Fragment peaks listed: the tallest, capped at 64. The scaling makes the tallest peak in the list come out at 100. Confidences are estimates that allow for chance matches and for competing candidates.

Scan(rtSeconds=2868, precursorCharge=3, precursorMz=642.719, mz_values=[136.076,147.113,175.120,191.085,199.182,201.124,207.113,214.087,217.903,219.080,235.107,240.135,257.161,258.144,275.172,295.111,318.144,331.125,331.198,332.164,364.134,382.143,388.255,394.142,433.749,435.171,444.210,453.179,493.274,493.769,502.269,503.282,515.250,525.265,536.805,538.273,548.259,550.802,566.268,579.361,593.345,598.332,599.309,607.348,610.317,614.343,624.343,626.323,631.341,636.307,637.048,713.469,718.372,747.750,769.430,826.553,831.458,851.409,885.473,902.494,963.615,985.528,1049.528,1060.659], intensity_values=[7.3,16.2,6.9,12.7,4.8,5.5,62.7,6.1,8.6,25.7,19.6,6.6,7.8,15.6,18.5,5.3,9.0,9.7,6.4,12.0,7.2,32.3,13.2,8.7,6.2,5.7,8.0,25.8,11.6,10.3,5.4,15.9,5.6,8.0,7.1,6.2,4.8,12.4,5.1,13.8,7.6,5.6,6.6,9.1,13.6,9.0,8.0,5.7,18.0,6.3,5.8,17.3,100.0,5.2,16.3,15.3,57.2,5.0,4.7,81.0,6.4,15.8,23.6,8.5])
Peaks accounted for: y7+ 713.47; b8+ 769.43; y8+ 826.55; y11++ 579.36; b11++ 550.80; b12++ 607.35; y10+ 1060.66; y1+ 175.12; y9+ 963.62; b9++ 433.75; parent-NH3+++ 637.05; b12-H2O++ 598.33
Candidates:
1) GAGRGLEKPPHLAALVLAR - 90%
Elemental formula: C86H148N28O22; Explained intensity: 13%; Bond coverage: 6 of 18; Neutral mass: 1925.135 Da; Residues whose order the peaks leave open: G1-K8, A13-A18
Further peaks fit a co-eluting peptide: SFM[Oxidation]ALSQDIQK, charge 2, m/z 642.32; its peaks: y1+ 147.11; b2+ 235.11; y2+ 275.17; b3+ 382.14; y3+ 388.26; b4+ 453.18; y4+ 503.28; b5+ 566.27; y5+ 631.34; y6+ 718.37; y7+ 831.46; y8+ 902.49; y9+ 1049.53

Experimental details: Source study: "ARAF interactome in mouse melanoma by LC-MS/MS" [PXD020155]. Origin (species): Mus musculus. Sample conditions: strain: NRAS-mutated mouse melanoma cells; material: cultured melanoma cells; medium: HAM F-12 with 10% fetal bovine serum; extract: anti-ARAF immunoprecipitation, on-bead tryptic digest. Digested with trypsin. Peptides were fragmented with HCD and the spectra were recorded on Q Exactive HF-X.